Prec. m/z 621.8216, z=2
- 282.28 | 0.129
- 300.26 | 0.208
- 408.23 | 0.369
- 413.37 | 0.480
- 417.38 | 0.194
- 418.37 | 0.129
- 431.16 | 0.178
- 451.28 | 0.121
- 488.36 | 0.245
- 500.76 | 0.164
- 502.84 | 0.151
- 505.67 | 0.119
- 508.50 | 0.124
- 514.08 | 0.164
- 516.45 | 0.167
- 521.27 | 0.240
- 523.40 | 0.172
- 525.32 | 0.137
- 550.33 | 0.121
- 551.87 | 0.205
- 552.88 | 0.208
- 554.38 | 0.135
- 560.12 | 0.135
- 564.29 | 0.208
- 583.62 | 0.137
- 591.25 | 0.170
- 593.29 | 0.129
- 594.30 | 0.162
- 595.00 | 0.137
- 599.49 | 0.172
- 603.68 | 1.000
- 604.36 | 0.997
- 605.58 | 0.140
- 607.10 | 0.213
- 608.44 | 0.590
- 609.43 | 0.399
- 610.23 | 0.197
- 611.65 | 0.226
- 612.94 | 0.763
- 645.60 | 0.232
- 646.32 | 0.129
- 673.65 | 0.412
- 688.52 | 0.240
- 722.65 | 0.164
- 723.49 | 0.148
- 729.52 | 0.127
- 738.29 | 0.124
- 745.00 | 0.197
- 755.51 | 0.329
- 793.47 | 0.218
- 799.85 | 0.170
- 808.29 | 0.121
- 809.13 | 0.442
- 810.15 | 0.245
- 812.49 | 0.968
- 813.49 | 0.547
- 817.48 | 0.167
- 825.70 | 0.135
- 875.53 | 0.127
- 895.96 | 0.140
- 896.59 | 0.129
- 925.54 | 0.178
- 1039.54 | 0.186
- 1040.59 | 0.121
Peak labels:
408.23	y4
521.27	y5 +L
608.44	y6 +S
755.51	y7 +F
812.49	y8 +G
925.54	y9 +L
514.08	y10++ +T
431.16	b4
488.36	b5 +G
1039.54	b10
300.26	b3-H2O
817.48	b8-H2O
612.94	parent-H2O++
813.49	y8 isotope
1040.59	b10 isotope
Best match: DTTLGFSLGFGK
Conf.: near certain
Alternative assignments: none found
Mods: none; Error: -0.4 ppm; Matched intensity: 33%; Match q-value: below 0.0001; Observed mass: 1241.629 Da; Order not fixed by the main ion series: D1-T2, G9-F10, G11-K12

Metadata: Species in the dataset: Bathymodiolus thermophilus and Bathymodiolus azoricus. Recorded for this sample: material: gill tissue. Proteolysis: trypsin. Low-resolution MS/MS; allow 0.5 m/z on fragment masses.